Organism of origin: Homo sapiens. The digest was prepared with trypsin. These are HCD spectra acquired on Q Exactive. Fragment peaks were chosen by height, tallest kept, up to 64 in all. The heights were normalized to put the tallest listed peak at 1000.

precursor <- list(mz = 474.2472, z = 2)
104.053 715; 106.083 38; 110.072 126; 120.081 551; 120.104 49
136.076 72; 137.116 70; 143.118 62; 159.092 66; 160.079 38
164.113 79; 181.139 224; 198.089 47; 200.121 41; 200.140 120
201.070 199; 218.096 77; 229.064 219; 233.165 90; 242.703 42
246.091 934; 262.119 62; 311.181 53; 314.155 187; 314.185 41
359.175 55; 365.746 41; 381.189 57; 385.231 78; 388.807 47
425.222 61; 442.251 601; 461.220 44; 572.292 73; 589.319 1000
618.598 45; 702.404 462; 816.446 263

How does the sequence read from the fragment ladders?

Precursor (2+) at m/z 474.2472: neutral mass 946.480 Da.

y series, read from the C-terminus, starting from water plus a proton (19.018):
y1 181.139: +162.121 = R(+6.02)
y3 385.231: +204.092 = a gap (could be F + G, in either order)
y4 442.251: +57.020 = G
y5 589.319: +147.068 = F
y6 702.404: +113.085 = L/I
y7 816.446: +114.042 = N
End of the y ladder to MH+: 131.04 = M

In the b series, reading runs from the N-terminus and begins at a proton (1.007):
b2 246.091: +245.084 = a gap (could be M + N, in either order)
b3 359.175: +113.084 = L/I

What the steps support is MNLFG[204.092 Da]R(+6); they leave the rest open. Read L as L or I.

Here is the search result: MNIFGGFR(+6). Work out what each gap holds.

GF accounts for the 204.092 gap (calc. 204.090).
Its calculated mass is 946.479 Da, and the precursor gives 946.480.

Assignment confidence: 99%
Fragment matches:
M immonium 104.053
F immonium 120.081
y(1)-NH3 164.113
y(1) 181.139
a(2) 218.096
b(2)-NH3 229.064
b(2) 246.091
int(FGG) 262.119
y(2)-NH3 311.181
b(3) 359.175
y(3) 385.231
y(4)-NH3 425.222
y(4) 442.251
y(5)-NH3 572.292
y(5) 589.319
y(6) 702.404
y(7) 816.446